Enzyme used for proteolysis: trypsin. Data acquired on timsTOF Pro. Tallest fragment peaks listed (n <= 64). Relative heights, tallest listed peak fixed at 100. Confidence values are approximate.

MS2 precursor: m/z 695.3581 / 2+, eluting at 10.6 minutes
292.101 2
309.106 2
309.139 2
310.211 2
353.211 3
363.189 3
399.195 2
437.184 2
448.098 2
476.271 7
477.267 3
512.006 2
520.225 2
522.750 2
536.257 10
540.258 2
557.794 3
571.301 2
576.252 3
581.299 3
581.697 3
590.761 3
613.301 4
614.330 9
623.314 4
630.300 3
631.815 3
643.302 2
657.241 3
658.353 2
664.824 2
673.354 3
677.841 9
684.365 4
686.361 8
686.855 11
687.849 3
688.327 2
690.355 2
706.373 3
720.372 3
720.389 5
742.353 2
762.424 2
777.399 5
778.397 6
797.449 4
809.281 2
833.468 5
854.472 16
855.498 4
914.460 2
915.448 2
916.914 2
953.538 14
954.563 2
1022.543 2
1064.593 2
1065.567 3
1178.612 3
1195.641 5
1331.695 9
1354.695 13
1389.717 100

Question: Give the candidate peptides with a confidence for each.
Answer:
1. GHNQVGLAHLSEK: 0.90

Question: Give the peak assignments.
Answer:
b3-NH3: 292.101
y3: 363.189
internal NQVG: 399.195
b4: 437.184
y4: 476.271
y9++: 477.267
b5: 536.257
b11++: 557.794
b6-NH3: 576.252
b12-H2O++: 613.301
y6: 684.365
precursor-H2O++: 686.361
precursor-NH3++: 686.855
b8: 777.399
y7: 797.449
y8: 854.472
b9: 914.460
y9: 953.538
y11-NH3: 1178.612
y11: 1195.641
precursor: 1389.717

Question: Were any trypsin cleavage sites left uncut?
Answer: No.